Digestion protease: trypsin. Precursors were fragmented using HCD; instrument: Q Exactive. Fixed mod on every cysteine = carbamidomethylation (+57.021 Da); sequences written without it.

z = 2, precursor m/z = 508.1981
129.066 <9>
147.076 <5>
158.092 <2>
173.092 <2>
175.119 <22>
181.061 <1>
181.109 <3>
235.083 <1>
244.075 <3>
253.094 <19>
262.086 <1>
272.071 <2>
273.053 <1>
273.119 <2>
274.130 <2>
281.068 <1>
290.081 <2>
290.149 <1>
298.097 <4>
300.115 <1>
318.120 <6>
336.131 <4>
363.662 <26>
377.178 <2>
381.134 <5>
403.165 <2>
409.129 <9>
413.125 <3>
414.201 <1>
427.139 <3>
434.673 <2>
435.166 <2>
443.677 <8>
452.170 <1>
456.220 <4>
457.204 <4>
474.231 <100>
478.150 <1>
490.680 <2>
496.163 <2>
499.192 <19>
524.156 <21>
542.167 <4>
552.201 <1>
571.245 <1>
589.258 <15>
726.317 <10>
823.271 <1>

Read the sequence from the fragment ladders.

Since the precursor at m/z 508.1981 has charge 2+, its neutral mass is 1014.382 Da.

With water plus a proton (19.018) as the starting point, the y ladder from the C-terminus reads:
y1 175.119: +156.101 = R
y2 290.149: +115.030 = D
y3 377.178: +87.029 = S
y4 474.231: +97.053 = P
y5 589.258: +115.027 = D
y6 726.317: +137.059 = H
Step from the final y ion to the whole peptide (MH+): 289.07 = perhaps C(+57.02) + E (order unknown)

For the b series, read from the N-terminus and start from a proton (1.007):
b2 290.081: +289.074 = perhaps C(+57.02) + E (order unknown)
b3 427.139: +137.058 = H
b4 542.167: +115.028 = D

Together the steps give (289.074 Da)HDPSDR, with each open stretch written as its mass.

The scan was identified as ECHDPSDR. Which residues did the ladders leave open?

- EC[Carbamidomethyl]: calculated 289.073, observed 289.074
Whole peptide: calculated 1014.383 Da, measured 1014.382.

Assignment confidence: 99%
Labelled peaks: y1-NH3 158.092, y1 175.119, int(HD) 253.094, a2 262.086, b2-H2O 272.071, y2-NH3 273.119, b2 290.081, y2 290.149, int(CH) 298.097, y6^2 363.662, y3 377.178, b3-H2O 409.129, int(CHD) 413.125, b3 427.139, y7-H2O^2 434.673, y7-NH3^2 435.166, y7^2 443.677, y4-H2O 456.220, y4-NH3 457.204, y4 474.231, precursor-H2O^2 499.192, b4-H2O 524.156, b4 542.167, y5-H2O 571.245, y5 589.258, y6 726.317, b7-H2O 823.271